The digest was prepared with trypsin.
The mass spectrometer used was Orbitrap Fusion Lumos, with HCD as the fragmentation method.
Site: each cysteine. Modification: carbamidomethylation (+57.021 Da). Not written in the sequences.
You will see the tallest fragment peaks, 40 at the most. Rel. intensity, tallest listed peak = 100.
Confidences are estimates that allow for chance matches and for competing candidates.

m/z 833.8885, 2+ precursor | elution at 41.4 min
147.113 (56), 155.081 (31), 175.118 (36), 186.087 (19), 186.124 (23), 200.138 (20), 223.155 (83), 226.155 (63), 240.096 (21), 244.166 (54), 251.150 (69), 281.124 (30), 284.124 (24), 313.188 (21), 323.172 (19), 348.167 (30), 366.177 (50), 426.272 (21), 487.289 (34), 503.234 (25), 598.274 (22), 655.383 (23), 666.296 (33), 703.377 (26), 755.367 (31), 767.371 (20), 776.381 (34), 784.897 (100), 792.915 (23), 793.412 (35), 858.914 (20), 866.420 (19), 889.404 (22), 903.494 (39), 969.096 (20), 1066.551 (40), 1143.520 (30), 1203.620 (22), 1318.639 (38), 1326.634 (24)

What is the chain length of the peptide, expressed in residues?
The peptide has 13 residues.

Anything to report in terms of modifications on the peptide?
Yes. To be listed: phosphorylation on S11.

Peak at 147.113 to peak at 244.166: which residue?
The observed gap, 97.053, agrees with the residue mass of proline (P), 97.053.

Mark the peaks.
147.113 -> y1 +K; 244.166 -> y2 +P; 251.150 -> b2 +HL; 366.177 -> b3 +D; 503.234 -> b4 +H; 666.296 -> b5 +Y; 866.420 -> b7 +TV; 1143.520 -> b9 +YN; 226.155 -> y2-H2O; 313.188 -> y3-H3PO4; 426.272 -> y4-H3PO4; 703.377 -> y6-H3PO4; 903.494 -> y8-H3PO4; 1066.551 -> y9-H3PO4; 1203.620 -> y10-H3PO4; 1318.639 -> y11-H3PO4; 348.167 -> b3-H2O; 223.155 -> a2; 784.897 -> parent-H3PO4²⁺

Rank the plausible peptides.
HLDHYTVYNLS(+79.97)PK
Assignment confidence: high

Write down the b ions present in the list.
b2, b3, b4, b5, b7 and b9.

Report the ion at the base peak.
The ion observed at m/z 784.897 is parent-H3PO4²⁺. It represents the whole peptide after loss of phosphoric acid.

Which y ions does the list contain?
y1 and y2.